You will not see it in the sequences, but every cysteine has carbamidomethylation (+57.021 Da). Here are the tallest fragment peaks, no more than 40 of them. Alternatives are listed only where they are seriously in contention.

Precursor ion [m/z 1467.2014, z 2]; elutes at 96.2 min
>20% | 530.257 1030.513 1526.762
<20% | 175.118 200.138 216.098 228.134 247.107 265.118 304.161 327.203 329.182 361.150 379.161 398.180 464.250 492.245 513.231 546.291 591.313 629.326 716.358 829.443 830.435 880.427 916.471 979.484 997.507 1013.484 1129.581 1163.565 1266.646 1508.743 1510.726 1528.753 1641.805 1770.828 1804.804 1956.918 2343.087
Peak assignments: none
Hits: unknown
Neutral mass: 2932.388 Da

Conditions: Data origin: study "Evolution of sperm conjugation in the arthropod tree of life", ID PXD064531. Sample details: organism: Cuerna striata; material: spermatostyles (pooled from several males); extract: SDS-PAGE gel slice, in-gel tryptic digest; fraction: gel slice 3. Digestion protease: trypsin. Acquisition was done on Orbitrap Fusion Lumos.